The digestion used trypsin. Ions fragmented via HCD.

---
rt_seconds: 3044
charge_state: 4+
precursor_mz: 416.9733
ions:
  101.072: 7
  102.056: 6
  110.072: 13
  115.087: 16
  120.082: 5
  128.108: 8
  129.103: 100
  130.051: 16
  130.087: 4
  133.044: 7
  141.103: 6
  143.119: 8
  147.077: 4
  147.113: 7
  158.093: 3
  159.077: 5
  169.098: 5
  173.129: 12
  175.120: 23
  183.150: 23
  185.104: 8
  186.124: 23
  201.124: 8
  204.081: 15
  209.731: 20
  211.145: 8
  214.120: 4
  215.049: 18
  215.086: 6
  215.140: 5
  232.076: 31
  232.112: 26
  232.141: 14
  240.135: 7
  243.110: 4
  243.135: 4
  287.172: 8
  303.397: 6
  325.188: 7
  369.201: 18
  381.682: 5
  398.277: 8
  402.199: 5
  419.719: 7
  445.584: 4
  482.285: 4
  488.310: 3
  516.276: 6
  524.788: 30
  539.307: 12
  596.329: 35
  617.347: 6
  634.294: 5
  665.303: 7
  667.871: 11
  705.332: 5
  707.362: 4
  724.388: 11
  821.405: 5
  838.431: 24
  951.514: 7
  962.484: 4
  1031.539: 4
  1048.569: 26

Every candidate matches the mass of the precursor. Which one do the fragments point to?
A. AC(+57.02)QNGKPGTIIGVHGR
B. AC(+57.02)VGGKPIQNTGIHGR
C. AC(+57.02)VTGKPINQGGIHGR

Which one? C, AC(+57.02)VTGKPINQGGIHGR. Totals of matched b and y ions: 5 for A, 10 for B and 17 for C.

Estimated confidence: confident
Explained peaks: imm Q = 101.07 | imm H = 110.07 | imm C(cam) = 133.04 | y1-17 = 158.09 | TG internal = 159.08 | VT-28 internal = 173.13 | y1 = 175.12 | PI-28 internal = 183.15 | y3^2 = 185.10 | GK internal = 186.12 | VT internal = 201.12 | a2 = 204.08 | PI internal = 211.15 | b2 = 232.08 | y2 = 232.14 | NQ internal = 243.11 | TGK internal = 287.17 | PIN internal = 325.19 | y3 = 369.20 | y8^2 = 419.72 | y13^3 = 445.58 | y4 = 482.29 | y10-17^2 = 516.28 | y10^2 = 524.79 | y5 = 539.31 | y6 = 596.33 | y12^2 = 617.35 | y13^2 = 667.87 | y7-17 = 707.36 | y7 = 724.39 | y8-17 = 821.41 | y8 = 838.43 | y9 = 951.51 | y10-17 = 1031.54 | y10 = 1048.57